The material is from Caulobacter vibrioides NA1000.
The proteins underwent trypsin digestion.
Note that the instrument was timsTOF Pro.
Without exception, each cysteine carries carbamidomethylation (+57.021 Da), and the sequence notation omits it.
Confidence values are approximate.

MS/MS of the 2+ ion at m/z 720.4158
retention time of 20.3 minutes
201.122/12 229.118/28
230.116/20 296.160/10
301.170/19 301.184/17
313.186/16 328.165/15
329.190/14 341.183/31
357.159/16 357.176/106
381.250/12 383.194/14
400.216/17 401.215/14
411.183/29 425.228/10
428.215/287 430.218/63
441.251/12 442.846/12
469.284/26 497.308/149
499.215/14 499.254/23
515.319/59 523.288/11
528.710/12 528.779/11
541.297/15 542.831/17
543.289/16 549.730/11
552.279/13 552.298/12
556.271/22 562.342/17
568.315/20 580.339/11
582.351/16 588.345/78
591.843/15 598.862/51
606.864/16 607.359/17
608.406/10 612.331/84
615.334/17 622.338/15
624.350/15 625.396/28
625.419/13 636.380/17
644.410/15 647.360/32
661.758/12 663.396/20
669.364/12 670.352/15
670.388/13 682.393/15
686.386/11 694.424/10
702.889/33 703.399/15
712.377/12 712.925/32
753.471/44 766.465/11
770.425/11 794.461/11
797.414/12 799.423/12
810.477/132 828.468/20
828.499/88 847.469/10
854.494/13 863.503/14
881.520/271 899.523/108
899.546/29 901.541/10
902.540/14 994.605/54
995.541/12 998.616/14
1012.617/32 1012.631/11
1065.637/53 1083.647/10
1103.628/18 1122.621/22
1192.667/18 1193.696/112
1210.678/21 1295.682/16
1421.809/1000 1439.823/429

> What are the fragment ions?
y5 (515.32) | y8 +GQK (828.50) | y9 +A (899.52) | y10 +I (1012.62) | y11 +A (1083.65) | b2 +DL (229.12) | b3 +Q (357.18) | b4 +A (428.22) | b5 +I (541.30) | b6 +A (612.33) | b7 +G (669.36) | b8 +Q (797.41) | b12 (1192.67) | b13 2+ +T (647.36) | y3-H2O (301.18) | y5-H2O (497.31) | y6-H2O (625.40) | y7-H2O (753.47) | y8-H2O (810.48) | y9-H2O (881.52) | y10-H2O (994.61) | y11-H2O (1065.64) | y12-H2O (1193.70) | b4-NH3 (411.18) | b5-H2O (523.29) | b11-H2O (1103.63) | a2 (201.12) | a4 (400.22) | parent (1439.82) | int. LQA (313.19)

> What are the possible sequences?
{"DLQAIAGQKPVATK": "99%"}

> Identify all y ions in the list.
y5, y8, y9, y10 and y11.